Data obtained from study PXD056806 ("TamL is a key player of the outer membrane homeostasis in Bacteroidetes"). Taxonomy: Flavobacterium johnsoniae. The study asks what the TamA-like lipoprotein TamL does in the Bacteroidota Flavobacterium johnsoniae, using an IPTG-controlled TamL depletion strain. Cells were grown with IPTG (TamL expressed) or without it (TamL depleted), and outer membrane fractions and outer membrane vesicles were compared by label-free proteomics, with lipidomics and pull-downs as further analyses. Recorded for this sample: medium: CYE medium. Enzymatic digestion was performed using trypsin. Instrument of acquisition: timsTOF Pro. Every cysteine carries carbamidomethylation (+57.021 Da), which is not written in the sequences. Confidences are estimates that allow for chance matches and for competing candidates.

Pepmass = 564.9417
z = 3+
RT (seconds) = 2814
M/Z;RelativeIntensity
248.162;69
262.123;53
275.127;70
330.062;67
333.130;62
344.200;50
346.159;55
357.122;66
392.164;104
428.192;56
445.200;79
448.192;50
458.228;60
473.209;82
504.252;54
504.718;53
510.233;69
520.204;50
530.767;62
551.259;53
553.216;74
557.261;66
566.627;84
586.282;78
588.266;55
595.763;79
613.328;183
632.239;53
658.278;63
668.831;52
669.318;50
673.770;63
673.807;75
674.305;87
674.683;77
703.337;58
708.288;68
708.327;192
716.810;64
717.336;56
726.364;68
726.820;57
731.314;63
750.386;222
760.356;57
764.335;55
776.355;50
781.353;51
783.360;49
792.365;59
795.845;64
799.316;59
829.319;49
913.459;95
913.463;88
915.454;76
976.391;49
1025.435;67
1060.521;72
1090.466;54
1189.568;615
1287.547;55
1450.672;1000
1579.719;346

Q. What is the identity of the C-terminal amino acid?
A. That is lysine (K).

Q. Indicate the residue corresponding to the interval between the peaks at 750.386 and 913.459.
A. The gap equals 163.073 and corresponds to tyrosine (Y), which has a residue mass of 163.063.

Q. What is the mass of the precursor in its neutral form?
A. 1691.803 Da, the result of (m/z minus 1.00728) times 3.

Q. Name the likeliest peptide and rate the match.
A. LENFEFYHHDITK (high)

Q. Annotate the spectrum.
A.
  248.162 y2
  275.127 HH internal
  504.252 b4
  520.204 ENFE internal
  530.767 y8++
  553.216 YHHD internal
  586.282 y9-H2O++
  613.328 y5
  658.278 b10-NH3++
  668.831 y10++
  717.336 y11-NH3++
  750.386 y6
  781.353 y12-H2O++
  913.459 y7
  1060.521 y8
  1189.568 y9
  1450.672 y11
  1579.719 y12

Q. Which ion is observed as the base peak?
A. The identity of the m/z 1450.672 peak is y11: the last 11 residues (NFEFYHHDITK), charge 1+.

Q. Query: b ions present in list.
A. b4.

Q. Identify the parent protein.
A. UDP-glucuronate decarboxylase (BKM63_06190, A0A1J7CLP9), residues 48 to 60 (other genes whose proteins hold it: 1).